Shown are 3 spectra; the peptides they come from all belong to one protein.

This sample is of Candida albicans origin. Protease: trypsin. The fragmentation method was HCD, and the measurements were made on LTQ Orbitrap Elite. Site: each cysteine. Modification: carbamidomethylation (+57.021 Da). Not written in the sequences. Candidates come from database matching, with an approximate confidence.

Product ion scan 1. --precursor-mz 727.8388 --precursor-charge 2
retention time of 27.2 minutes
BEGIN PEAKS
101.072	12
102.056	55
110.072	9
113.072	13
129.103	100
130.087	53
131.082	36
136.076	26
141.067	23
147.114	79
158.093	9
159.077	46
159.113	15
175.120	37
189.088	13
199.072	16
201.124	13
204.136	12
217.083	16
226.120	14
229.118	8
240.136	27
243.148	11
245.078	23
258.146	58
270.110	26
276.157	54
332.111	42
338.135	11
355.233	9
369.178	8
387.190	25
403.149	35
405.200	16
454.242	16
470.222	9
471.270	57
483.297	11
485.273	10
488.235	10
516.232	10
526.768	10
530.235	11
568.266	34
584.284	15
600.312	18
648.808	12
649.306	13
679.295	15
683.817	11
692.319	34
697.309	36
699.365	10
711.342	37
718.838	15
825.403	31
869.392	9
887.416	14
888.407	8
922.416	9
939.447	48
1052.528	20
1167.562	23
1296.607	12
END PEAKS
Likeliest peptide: ASEDLNKEYEEK (confidence 0.99)
Peak identities: 102.06 [imm(E)]; 129.10 [y1-H2O]; 130.09 [y1-NH3]; 131.08 [a2]; 136.08 [imm(Y)]; 141.07 [b2-H2O]; 147.11 [y1]; 159.08 [b2]; 189.09 [SE-CO internal]; 199.07 [SE-H2O internal]; 201.12 [DL-CO internal]; 217.08 [SE internal]; 229.12 [DL internal]; 243.15 [NK internal]; 245.08 [ED internal]; 258.15 [y2-H2O]; 270.11 [b3-H2O]; 276.16 [y2]; 332.11 [SED internal]; 387.19 [y3-H2O]; 403.15 [b4]; 405.20 [y3]; 470.22 [y7++]; 485.27 [LNKE internal]; 488.24 [a5]; 516.23 [b5]; 526.77 [y8++]; 568.27 [y4]; 584.28 [y9++]; 648.81 [y10++]; 649.31 [y10++ isotope]; 679.30 [y5-H2O]; 692.32 [y11++]; 697.31 [y5]; 718.84 [precursor-H2O++]; 825.40 [y6]; 887.42 [b8]; 922.42 [y7-NH3]; 939.45 [y7]; 1052.53 [y8]; 1167.56 [y9]; 1296.61 [y10]

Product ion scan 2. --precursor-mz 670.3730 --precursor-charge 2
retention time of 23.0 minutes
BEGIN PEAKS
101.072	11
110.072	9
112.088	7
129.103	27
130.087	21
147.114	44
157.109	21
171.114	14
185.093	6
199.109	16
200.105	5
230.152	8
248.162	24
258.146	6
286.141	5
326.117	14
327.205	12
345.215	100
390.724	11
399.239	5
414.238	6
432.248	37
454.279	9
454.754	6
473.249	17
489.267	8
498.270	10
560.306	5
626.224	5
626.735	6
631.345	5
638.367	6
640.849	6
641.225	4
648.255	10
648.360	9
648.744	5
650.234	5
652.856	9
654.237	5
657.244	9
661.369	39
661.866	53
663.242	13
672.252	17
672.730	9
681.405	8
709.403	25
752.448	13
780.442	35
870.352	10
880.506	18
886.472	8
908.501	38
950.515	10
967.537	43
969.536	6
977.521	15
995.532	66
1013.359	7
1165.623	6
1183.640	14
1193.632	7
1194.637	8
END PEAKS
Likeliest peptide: RPVTPSAAQSPTK (confidence 0.99)
Peak identities: 101.07 [imm(Q)]; 112.09 [imm(R-NH3)]; 129.10 [y1-H2O]; 130.09 [y1-NH3]; 147.11 [y1]; 171.11 [TP-CO internal]; 185.09 [PS internal]; 199.11 [TP internal]; 200.11 [AQ internal]; 230.15 [y2-H2O]; 248.16 [y2]; 286.14 [TPS internal]; 327.21 [y3-H2O]; 345.22 [y3]; 390.72 [b8++]; 414.24 [y4-H2O]; 432.25 [y4]; 454.28 [b4]; 454.75 [b9++]; 489.27 [b10-H2O++]; 498.27 [b10++]; 560.31 [y5]; 631.35 [y6]; 638.37 [b6]; 661.37 [precursor-H2O++]; 661.87 [precursor-NH3++]; 681.41 [a7]; 709.40 [b7]; 752.45 [a8]; 780.44 [b8]; 880.51 [a9]; 886.47 [y9]; 908.50 [b9]; 967.54 [a10]; 977.52 [b10-H2O]; 995.53 [b10]; 1165.62 [y12-H2O]; 1183.64 [y12]; 1193.63 [b12]; 1194.64 [b12 isotope]

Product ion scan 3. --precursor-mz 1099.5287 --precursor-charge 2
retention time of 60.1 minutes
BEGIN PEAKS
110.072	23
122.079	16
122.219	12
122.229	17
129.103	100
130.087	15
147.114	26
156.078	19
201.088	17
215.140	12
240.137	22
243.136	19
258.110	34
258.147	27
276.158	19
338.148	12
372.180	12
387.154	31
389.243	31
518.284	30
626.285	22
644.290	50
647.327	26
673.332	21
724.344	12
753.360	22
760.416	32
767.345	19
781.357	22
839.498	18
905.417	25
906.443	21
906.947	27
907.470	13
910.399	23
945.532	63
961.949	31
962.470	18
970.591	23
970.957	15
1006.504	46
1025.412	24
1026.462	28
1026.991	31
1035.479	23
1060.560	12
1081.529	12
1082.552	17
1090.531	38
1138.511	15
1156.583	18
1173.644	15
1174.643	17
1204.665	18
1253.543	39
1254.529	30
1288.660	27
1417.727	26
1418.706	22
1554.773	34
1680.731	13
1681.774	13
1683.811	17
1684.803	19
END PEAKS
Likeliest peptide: ADAEKEHEDLDGKLEELEK (confidence 0.99)
Peak identities: 110.07 [imm(H)]; 129.10 [y1-H2O]; 130.09 [y1-NH3]; 147.11 [y1]; 201.09 [AE internal]; 215.14 [LE-CO internal]; 243.14 [LE internal]; 258.11 [b3]; 258.15 [y2-H2O]; 276.16 [y2]; 372.18 [LEE internal]; 387.15 [b4]; 389.24 [y3]; 518.28 [y4]; 626.29 [b6-H2O]; 644.29 [b6]; 647.33 [y5]; 753.36 [a7]; 760.42 [y6]; 781.36 [b7]; 905.42 [b16++]; 906.44 [y15++]; 906.95 [y15++ isotope]; 910.40 [b8]; 945.53 [y8]; 961.95 [b17++]; 962.47 [y16-NH3++]; 1006.50 [y17++]; 1025.41 [b9]; 1026.46 [b18++]; 1060.56 [y9]; 1090.53 [precursor-H2O++]; 1138.51 [b10]; 1173.64 [y10]; 1174.64 [y10 isotope]; 1253.54 [b11]; 1288.66 [y11]; 1417.73 [y12]; 1554.77 [y13]; 1683.81 [y14]; 1684.80 [y14 isotope]

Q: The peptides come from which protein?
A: Eisosome protein 1 (EIS1, A0A1D8PJ10).

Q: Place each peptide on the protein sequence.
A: ASEDLNKEYEEK (493-504), ADAEKEHEDLDGKLEELEK (552-570), RPVTPSAAQSPTK (689-701).

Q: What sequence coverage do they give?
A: Residue count: 44 covered of 816 total (5%).